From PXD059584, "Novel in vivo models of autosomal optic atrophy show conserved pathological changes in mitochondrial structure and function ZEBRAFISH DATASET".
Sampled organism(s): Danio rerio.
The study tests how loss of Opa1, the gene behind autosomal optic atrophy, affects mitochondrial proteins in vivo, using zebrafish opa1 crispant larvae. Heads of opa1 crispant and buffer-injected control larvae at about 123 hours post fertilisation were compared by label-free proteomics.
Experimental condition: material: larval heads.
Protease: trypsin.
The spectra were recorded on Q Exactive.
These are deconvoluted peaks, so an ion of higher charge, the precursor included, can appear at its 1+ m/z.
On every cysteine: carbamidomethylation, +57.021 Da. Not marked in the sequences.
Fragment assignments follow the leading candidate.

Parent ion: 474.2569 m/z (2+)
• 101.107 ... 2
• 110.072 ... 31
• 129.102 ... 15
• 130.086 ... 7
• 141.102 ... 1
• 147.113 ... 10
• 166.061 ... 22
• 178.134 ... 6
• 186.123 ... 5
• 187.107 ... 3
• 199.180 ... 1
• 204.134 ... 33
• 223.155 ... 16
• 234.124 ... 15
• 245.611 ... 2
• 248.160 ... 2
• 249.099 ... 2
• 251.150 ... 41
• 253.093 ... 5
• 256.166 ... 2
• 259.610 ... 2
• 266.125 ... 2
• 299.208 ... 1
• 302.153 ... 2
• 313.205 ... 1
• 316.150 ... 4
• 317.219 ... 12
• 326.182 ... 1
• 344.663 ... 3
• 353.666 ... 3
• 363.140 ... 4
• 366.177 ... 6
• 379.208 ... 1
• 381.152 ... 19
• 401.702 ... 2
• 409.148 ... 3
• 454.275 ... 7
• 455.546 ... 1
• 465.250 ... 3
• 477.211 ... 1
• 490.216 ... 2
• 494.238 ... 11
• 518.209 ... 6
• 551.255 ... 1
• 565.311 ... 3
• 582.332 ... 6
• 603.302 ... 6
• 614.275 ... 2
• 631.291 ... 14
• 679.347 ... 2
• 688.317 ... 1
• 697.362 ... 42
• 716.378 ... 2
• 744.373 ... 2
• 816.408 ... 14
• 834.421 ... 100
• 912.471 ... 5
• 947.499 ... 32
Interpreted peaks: immonium K 101.107, immonium H 110.072, y1-H2O+ 129.102, y1-NH3+ 130.086, y1+ 147.113, y2-H2O+ 186.123, y2-NH3+ 187.107, y2+ 204.134, a2+ 223.155, b2+ 251.150, int. HD 253.093, int. QH 266.125, y3-H2O+ 299.208, b5++ 316.150, y3+ 317.219, b3+ 366.177, int. QHL 379.208, int. HDQ 381.152, y4+ 454.275, parent-H2O++ 465.250, b4-NH3+ 477.211, b4+ 494.238, int. HDQH 518.209, y5-NH3+ 565.311, y5+ 582.332, a5+ 603.302, b5+ 631.291, y6-H2O+ 679.347, y6+ 697.362, a6+ 716.378, b6+ 744.373, y7-H2O+ 816.408, y7+ 834.421, parent+ 947.499
Peptide call: LHDQHLGK
How sure: almost certain, 99%
PTMs: none
Chemical formula: C41H66N14O12
Calculated mass: 946.4985 Da
Explained intensity: 85%
Bond coverage: 7 of 7
Residues the ladder does not order: none